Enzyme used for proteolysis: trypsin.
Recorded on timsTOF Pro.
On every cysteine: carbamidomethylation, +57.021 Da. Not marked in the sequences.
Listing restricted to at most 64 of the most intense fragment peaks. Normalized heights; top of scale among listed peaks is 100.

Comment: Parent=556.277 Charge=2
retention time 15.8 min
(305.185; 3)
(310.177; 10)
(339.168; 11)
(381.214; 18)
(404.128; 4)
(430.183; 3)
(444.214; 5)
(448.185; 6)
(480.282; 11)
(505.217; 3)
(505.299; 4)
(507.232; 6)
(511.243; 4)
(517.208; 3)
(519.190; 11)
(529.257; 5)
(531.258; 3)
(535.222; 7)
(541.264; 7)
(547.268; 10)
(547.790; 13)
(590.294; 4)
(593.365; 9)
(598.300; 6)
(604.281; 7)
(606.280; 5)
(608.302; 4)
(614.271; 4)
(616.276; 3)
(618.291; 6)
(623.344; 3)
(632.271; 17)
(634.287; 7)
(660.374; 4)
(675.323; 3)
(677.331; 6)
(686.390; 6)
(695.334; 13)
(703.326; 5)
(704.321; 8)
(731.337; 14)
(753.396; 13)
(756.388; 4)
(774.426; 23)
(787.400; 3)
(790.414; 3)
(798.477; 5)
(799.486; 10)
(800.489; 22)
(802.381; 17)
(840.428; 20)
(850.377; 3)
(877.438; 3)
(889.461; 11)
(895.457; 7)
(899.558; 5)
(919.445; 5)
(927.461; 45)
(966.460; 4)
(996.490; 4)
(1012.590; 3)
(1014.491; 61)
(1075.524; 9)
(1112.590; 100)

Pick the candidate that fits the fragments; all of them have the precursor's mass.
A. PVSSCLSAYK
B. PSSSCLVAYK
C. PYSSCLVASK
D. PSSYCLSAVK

The answer is PSSSCLVAYK, option B. b and y ions with a match: 5 for A, 12 for B, 2 for C and 3 for D.

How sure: 99%
Fragment annotation:
  310.177 y2
  381.214 y3
  480.282 y4
  593.365 y5
  753.396 y6
  840.428 y7
  927.461 y8
  1014.491 y9
  519.190 b5
  632.271 b6
  731.337 b7
  802.381 b8
  996.490 y9-H2O
  547.268 precursor-H2O++
  448.185 internal-SSCL